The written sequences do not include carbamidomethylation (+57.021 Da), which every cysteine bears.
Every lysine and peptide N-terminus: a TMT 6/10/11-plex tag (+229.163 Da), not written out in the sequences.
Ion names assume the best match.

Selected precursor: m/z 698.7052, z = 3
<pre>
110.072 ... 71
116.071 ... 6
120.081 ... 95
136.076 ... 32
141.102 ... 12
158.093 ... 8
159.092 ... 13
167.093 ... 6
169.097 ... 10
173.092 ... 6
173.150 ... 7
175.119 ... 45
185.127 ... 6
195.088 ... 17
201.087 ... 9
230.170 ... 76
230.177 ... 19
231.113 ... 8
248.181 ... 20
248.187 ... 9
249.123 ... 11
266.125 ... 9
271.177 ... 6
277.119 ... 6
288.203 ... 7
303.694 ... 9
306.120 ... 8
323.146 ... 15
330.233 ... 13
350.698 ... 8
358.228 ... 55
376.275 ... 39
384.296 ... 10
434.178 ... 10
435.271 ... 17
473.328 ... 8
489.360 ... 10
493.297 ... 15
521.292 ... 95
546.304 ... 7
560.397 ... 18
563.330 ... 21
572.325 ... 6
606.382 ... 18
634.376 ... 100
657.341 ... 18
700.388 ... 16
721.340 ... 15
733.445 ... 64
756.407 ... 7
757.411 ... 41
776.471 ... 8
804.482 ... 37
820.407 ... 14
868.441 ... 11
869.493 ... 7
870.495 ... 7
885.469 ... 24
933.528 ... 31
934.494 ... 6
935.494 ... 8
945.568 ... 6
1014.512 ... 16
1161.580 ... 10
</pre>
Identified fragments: imm(H) = 110.072, imm(F) = 120.081, imm(Y) = 136.076, y1-NH3 = 158.093, internal-GH-CO = 167.093, internal-AE-CO = 173.092, y1 = 175.119, internal-GH = 195.088, internal-AE = 201.087, intact tag = 230.170, internal-EF-CO = 249.123, internal-HQ = 266.125, y2-NH3 = 271.177, internal-EF = 277.119, y2 = 288.203, internal-QGH = 323.146, a1 = 330.233, y5²⁺ = 350.698, b1 = 358.228, y3 = 435.271, a2 = 493.297, b2 = 521.292, y4-NH3 = 546.304, y4 = 563.330, a3 = 606.382, b3 = 634.376, y5 = 700.388, b4 = 733.445, y6 = 757.411, b5 = 804.482, y7-NH3 = 868.441, y7 = 885.469, b6 = 933.528, y8 = 1014.512, y9 = 1161.580
Top hit: QYIVAEFEQGHQFLR
Confidence: high
Modified residues: only the fixed ones
Chemical formula: C94[13C]4H145N24[15N]O26
Explained intensity: 76%
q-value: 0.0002
Residues the ladder does not order: none

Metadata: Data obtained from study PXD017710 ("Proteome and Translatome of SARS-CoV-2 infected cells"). Source species: Homo sapiens. Experimental condition: run type: fraction series; material: cells; fraction: 5. Peptides were produced with trypsin as the protease. Run on Q Exactive HF, fragmented with HCD.